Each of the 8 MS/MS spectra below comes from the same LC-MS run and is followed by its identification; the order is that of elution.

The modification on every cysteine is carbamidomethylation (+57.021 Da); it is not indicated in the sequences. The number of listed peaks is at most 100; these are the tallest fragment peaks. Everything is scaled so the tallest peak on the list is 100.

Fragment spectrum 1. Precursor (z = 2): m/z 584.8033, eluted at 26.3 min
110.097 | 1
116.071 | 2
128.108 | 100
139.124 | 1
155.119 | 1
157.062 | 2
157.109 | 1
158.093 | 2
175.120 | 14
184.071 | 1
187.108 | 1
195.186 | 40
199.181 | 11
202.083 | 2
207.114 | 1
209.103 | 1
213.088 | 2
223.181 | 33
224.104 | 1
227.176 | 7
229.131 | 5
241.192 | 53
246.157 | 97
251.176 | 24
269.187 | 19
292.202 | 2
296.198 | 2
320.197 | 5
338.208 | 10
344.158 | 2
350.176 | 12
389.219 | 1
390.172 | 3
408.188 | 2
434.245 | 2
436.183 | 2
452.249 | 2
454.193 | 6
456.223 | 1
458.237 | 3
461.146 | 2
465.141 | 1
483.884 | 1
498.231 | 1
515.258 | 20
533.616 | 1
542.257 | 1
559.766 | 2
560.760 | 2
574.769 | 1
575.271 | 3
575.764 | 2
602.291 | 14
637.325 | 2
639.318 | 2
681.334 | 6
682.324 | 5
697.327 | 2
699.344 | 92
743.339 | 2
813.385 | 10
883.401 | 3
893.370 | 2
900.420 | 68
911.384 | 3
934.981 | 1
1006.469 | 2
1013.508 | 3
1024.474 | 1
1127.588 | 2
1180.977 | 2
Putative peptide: [Acetyl]-ILSNPSGPDAR, confident
Backbone bonds with an ion: 9 of 10
Species: Homo sapiens
Peaks accounted for: 175.120 y1, 246.157 y2, 458.237 y4, 515.258 y5, 602.291 y6, 699.344 y7, 350.176 y7^2, 813.385 y8, 900.420 y9, 1013.508 y10, 269.187 b2, 157.109 y1-H2O, 158.093 y1-NH3, 229.131 y2-NH3, 344.158 y3-NH3, 498.231 y5-NH3, 681.334 y7-H2O, 682.324 y7-NH3, 883.401 y9-NH3, 251.176 b2-H2O, 338.208 b3-H2O, 452.249 b4-H2O, 637.325 b6-NH3, 128.108 a1, 241.192 a2, 184.071 SN-H2O internal, 202.083 SN internal, 213.088 PD internal, 454.193 PSGPD internal

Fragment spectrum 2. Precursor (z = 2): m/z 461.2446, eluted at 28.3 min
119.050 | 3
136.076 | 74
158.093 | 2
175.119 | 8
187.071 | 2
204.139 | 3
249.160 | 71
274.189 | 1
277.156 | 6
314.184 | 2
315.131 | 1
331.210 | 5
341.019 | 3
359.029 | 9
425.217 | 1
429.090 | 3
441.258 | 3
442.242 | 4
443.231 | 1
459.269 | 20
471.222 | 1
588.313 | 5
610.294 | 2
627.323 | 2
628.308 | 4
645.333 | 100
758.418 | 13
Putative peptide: YLGEQGVR, confident
Backbone bonds with an ion: 7 of 7
Species: Homo sapiens
Peaks accounted for: 175.119 y1, 274.189 y2, 331.210 y3, 459.269 y4, 588.313 y5, 645.333 y6, 758.418 y7, 277.156 b2, 158.093 y1-NH3, 314.184 y3-NH3, 441.258 y4-H2O, 442.242 y4-NH3, 627.323 y6-H2O, 628.308 y6-NH3, 249.160 a2, 187.071 GE internal, 315.131 GEQ internal, 136.076 imm(Y)

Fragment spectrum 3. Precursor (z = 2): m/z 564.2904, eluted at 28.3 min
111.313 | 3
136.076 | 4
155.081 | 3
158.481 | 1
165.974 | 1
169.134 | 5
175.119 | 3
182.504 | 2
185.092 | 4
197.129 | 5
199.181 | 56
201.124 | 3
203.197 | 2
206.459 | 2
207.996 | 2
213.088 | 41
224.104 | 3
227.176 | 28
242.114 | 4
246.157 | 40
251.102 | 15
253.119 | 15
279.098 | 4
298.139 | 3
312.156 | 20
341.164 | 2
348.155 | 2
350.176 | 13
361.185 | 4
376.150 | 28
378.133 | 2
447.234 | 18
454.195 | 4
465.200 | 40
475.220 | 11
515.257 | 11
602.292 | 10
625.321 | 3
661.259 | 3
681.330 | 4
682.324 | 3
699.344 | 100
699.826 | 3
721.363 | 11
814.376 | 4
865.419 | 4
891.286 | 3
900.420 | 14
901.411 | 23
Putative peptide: ILSN[Deamidated]PSGPDAR, confident
Backbone bonds with an ion: 8 of 10
Species: Homo sapiens
Peaks accounted for: 175.119 y1, 246.157 y2, 361.185 y3, 515.257 y5, 602.292 y6, 699.344 y7, 350.176 y7^2, 814.376 y8, 901.411 y9, 227.176 b2, 681.330 y7-H2O, 682.324 y7-NH3, 199.181 a2, 155.081 GP internal, 185.092 PS internal, 201.124 LS internal, 213.088 N[Deamidated]P internal, 224.104 PSG-H2O internal, 242.114 PSG internal, 454.195 PSGPD internal

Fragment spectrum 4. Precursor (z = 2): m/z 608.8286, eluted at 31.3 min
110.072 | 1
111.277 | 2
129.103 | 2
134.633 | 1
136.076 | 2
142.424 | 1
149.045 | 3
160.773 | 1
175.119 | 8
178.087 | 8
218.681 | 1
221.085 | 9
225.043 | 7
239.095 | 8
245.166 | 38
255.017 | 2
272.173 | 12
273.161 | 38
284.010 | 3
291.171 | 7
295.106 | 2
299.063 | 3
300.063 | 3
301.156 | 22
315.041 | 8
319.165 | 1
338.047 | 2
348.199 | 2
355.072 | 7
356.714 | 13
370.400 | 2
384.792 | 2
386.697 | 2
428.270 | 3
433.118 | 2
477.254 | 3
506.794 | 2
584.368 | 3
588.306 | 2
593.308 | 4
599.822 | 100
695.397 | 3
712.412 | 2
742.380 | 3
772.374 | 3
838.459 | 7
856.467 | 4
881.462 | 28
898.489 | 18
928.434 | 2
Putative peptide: [Acetyl]-YLGEQGVRPR, confident
Backbone bonds with an ion: 6 of 9
Species: Homo sapiens
Peaks accounted for: 175.119 y1, 272.173 y2, 428.270 y3, 584.368 y5, 712.412 y6, 356.714 y6^2, 898.489 y8, 319.165 b2, 695.397 y6-NH3, 348.199 y6-NH3^2, 881.462 y8-NH3, 301.156 b2-H2O, 928.434 b8-NH3, 178.087 a1, 291.171 a2, 599.822 precursor-H2O^2, 136.076 imm(Y)

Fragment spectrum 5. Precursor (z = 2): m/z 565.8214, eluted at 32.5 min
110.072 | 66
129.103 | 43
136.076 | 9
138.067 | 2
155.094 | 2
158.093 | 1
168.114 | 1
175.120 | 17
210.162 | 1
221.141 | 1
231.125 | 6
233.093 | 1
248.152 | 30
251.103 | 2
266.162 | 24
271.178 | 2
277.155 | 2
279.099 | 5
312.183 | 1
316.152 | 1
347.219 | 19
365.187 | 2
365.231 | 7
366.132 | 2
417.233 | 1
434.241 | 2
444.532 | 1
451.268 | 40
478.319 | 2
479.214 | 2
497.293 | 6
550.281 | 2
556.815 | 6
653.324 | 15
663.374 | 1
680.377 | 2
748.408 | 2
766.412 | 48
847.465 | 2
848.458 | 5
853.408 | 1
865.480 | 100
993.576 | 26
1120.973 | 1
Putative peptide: HKVLSDYLR, confident
Backbone bonds with an ion: 6 of 8
Species: Homo sapiens
Peaks accounted for: 175.120 y1, 451.268 y3, 653.324 y5, 766.412 y6, 865.480 y7, 993.576 y8, 497.293 y8^2, 266.162 b2, 365.231 b3, 478.319 b4, 680.377 b6, 158.093 y1-NH3, 271.178 y2-NH3, 434.241 y3-NH3, 748.408 y6-H2O, 847.465 y7-H2O, 848.458 y7-NH3, 248.152 b2-H2O, 347.219 b3-H2O, 556.815 precursor-H2O^2, 251.103 DY-CO internal, 277.155 YL internal, 279.099 DY internal, 316.152 LSD internal, 366.132 SDY internal, 479.214 LSDY internal, 110.072 imm(H), 136.076 imm(Y)

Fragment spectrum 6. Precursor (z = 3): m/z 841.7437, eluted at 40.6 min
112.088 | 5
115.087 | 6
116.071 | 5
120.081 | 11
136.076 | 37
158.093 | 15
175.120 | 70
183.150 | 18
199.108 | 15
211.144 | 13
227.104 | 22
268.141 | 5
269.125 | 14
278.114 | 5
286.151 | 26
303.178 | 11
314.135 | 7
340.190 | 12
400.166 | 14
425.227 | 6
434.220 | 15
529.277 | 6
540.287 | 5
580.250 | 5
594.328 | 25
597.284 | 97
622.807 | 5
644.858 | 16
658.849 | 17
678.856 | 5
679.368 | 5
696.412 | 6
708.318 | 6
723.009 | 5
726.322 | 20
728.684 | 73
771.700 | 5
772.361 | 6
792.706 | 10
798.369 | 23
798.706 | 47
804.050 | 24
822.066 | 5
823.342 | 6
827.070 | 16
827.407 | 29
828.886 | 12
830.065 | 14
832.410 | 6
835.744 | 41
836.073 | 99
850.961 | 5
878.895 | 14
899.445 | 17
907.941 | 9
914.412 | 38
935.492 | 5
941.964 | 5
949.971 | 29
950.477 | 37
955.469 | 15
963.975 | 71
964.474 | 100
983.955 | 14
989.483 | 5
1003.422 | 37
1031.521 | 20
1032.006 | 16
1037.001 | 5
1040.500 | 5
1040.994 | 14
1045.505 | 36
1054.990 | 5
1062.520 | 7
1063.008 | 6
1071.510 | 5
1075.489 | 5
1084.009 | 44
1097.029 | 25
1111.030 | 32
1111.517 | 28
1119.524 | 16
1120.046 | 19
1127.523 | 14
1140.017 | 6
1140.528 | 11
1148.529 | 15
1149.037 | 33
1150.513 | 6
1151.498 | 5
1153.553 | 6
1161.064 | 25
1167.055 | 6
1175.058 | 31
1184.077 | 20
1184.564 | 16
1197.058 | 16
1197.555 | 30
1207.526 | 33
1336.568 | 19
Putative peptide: LPESLRATYREGFYNEYMQR, confident
Backbone bonds with an ion: 14 of 19
Species: Homo sapiens
Peaks accounted for: 175.120 y1, 303.178 y2, 434.220 y3, 597.284 y4, 726.322 y5, 1003.422 y7, 1150.513 y8, 1207.526 y9, 1336.568 y10, 878.895 y13^2, 914.412 y14^2, 728.684 y17^3, 771.700 y18^3, 804.050 y19^3, 211.144 b2, 340.190 b3, 696.412 b6, 594.328 b10^2, 658.849 b11^2, 899.445 b15^2, 963.975 b16^2, 1045.505 b17^2, 1111.030 b18^2, 1175.058 b19^2, 158.093 y1-NH3, 286.151 y2-NH3, 580.250 y4-NH3, 708.318 y5-H2O, 823.342 y6-NH3, 983.955 y15-NH3^2, 1040.500 y16-NH3^2, 1084.009 y17-NH3^2, 1148.529 y18-NH3^2, 1197.058 y19-NH3^2, 678.856 b12-NH3^2, 955.469 b16-NH3^2, 1037.001 b17-NH3^2, 183.150 a2, 835.744 precursor-H2O^3, 836.073 precursor-NH3^3, 199.108 PE-CO internal, 227.104 PE internal, 278.114 YN internal, 314.135 PES internal, 112.088 imm(R-NH3), 120.081 imm(F), 136.076 imm(Y), 964.474 b16^2 M+1, 1149.037 y18-NH3^2 M+1, 1197.555 y19-NH3^2 M+1

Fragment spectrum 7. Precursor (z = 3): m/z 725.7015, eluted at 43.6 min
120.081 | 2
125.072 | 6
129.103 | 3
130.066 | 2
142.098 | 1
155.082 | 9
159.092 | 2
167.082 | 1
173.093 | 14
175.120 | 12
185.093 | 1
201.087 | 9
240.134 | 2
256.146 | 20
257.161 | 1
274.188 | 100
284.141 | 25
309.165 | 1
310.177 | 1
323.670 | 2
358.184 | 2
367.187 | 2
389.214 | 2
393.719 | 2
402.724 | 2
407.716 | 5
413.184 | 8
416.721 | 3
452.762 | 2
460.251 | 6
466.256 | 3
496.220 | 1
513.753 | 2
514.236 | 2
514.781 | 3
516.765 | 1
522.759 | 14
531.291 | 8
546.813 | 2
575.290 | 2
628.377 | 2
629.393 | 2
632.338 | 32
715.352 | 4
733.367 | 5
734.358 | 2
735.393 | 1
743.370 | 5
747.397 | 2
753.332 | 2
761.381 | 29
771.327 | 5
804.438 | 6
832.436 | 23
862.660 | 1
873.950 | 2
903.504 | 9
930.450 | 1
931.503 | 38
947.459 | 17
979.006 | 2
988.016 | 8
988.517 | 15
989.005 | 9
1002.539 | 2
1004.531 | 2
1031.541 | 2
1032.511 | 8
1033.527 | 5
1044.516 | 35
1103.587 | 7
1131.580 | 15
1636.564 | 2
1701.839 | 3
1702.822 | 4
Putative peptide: AEPSSFRASVVPWETAADVR, confident
Backbone bonds with an ion: 11 of 19
Species: Homo sapiens
Peaks accounted for: 175.120 y1, 274.188 y2, 389.214 y3, 460.251 y4, 531.291 y5, 632.338 y6, 761.381 y7, 947.459 y8, 1044.516 y9, 522.759 y9^2, 988.016 y18^2, 201.087 b2, 1032.511 b10, 516.765 b10^2, 1131.580 b11, 257.161 y2-NH3, 743.370 y7-H2O, 513.753 y9-H2O^2, 979.006 y18-H2O^2, 173.093 a2, 1103.587 a11, 167.082 PS-H2O internal, 185.093 PS internal, 256.146 PW-CO internal, 284.141 PW internal, 413.184 PWE internal, 120.081 imm(F), 159.092 imm(W), 988.517 y18^2 M+1

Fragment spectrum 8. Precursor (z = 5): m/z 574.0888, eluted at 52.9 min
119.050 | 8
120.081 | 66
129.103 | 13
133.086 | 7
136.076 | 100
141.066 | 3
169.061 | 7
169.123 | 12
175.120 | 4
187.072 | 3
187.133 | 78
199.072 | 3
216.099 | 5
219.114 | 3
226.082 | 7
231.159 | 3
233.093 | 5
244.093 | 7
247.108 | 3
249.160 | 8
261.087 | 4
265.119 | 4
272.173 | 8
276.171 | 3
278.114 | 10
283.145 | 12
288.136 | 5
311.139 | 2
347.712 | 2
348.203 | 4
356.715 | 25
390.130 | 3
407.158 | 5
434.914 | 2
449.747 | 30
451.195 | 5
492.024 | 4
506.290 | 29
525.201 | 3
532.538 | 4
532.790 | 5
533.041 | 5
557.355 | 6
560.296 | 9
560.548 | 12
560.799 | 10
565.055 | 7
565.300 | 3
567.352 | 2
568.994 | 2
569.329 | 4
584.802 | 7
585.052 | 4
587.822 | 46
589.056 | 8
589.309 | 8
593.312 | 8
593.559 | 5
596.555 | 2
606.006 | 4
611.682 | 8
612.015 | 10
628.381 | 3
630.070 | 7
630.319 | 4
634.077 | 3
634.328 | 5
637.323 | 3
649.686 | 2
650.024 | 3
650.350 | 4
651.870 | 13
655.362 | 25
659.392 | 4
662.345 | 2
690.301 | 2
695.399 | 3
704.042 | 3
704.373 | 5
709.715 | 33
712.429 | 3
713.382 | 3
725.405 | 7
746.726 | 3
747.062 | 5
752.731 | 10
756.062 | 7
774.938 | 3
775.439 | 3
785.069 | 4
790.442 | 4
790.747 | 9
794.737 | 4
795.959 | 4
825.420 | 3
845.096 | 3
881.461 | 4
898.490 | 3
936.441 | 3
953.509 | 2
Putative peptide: EGFYNEYMQRVFKYLGEQGVRPR, confident
Backbone bonds with an ion: 17 of 22
Species: Homo sapiens
Peaks accounted for: 175.120 y1, 272.173 y2, 712.429 y6, 356.715 y6^2, 898.490 y8, 449.747 y8^2, 506.290 y9^2, 587.822 y10^2, 651.870 y11^2, 434.914 y11^3, 725.405 y12^2, 774.938 y13^2, 568.994 y14^3, 611.682 y15^3, 655.362 y16^3, 709.715 y17^3, 752.731 y18^3, 790.747 y19^3, 845.096 y20^3, 187.072 b2, 695.399 y6-NH3, 348.203 y6-NH3^2, 881.461 y8-NH3, 169.061 b2-H2O, 216.099 NE-CO internal, 226.082 NE-H2O internal, 244.093 NE internal, 276.171 FK internal, 278.114 YN internal, 283.145 FY-CO internal, 311.139 FY internal, 407.158 YNE internal, 120.081 imm(F), 136.076 imm(Y), 569.329 y14^3 M+1, 612.015 y15^3 M+1, 775.439 y13^2 M+1

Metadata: Organism: Homo sapiens. Proteolysis: trypsin. Fragmentation technique: HCD.